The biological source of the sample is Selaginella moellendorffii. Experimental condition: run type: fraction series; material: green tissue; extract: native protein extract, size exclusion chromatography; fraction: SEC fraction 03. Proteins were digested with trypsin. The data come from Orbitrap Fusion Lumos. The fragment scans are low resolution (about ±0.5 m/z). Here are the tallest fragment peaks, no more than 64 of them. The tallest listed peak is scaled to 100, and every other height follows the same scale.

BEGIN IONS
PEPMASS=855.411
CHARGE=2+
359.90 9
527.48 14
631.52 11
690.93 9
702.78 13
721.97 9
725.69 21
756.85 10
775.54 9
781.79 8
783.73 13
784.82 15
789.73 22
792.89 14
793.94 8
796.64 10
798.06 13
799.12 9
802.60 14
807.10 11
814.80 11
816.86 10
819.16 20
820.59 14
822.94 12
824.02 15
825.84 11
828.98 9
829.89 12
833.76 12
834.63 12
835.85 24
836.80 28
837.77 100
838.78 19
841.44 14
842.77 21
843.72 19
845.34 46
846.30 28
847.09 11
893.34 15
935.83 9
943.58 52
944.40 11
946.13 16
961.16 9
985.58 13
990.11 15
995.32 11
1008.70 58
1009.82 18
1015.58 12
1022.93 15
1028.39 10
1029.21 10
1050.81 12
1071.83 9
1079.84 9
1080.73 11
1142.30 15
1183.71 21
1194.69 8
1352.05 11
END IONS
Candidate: ISEWDAPDAPTPAPSR
Match confidence: very high
Close rivals: none close
Mods: none
Chemical formula: C75H112N20O26
Intensity explained: 18%
Bond coverage: 7 of 15
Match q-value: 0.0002
Measured neutral mass: 1708.807 Da
Ions assigned:
m/z 1008.70: y(10)
m/z 725.69: y(7)
m/z 1183.71: b(11)
m/z 1009.82: y(10) M+1
m/z 527.48: y(5)
m/z 985.58: b(9)
m/z 631.52: b(5)
m/z 796.64: y(8)
m/z 1079.84: y(11)
m/z 690.93: y(13)^2
m/z 1194.69: y(12)